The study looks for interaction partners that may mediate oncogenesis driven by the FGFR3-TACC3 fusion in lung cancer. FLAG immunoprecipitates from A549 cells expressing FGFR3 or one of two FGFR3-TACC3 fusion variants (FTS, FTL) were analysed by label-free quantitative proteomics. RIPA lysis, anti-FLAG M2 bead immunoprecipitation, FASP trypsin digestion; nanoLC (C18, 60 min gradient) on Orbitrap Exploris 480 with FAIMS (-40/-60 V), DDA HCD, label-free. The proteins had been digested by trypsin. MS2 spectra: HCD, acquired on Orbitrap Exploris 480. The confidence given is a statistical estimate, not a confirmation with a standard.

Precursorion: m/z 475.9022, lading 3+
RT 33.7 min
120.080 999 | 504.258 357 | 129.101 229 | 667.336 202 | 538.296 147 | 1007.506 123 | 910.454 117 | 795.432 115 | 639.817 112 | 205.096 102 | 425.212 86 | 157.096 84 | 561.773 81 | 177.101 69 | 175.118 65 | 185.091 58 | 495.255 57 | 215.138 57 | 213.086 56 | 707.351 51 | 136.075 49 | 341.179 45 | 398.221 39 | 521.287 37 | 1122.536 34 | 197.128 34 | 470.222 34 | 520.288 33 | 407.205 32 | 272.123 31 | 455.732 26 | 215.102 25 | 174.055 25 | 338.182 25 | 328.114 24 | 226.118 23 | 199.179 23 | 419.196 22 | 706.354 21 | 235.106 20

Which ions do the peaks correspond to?
| m/z | ion |
|---|---|
| 175.118 | y1 |
| 338.182 | y2 |
| 425.212 | y3 |
| 538.296 | y4 |
| 667.336 | y5 |
| 795.432 | y6 |
| 398.221 | y6(2+) |
| 910.454 | y7 |
| 455.732 | y7(2+) |
| 1007.506 | y8 |
| 504.258 | y8(2+) |
| 1122.536 | y9 |
| 561.773 | y9(2+) |
| 639.817 | y11(2+) |
| 205.096 | b2 |
| 407.205 | y3-H2O |
| 520.288 | y4-H2O |
| 495.255 | y8-H2O(2+) |
| 177.101 | a2 |
| 470.222 | prec-NH3(3+) |
| 129.101 | int(GV-CO) |
| 157.096 | int(GV) |
| 185.091 | int(DP-CO) |
| 213.086 | int(DP) |
| 215.102 | int(VD) |
| 272.123 | int(GVD) |
| 328.114 | int(DPD) |
| 341.179 | int(PDK) |
| 120.080 | Imm-F |
| 136.075 | Imm-Y |

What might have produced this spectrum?
1. FGVDPDKELSYR [firm, 99%]

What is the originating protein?
Cyclin-T1 (CCNT1, O60563), residues 27 to 38.

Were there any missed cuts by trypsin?
After K7; 1 in total.

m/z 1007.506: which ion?
m/z 1007.506 is labelled y8, which refers to the last 8 residues (PDKELSYR), charge 1+.

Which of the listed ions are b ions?
b2.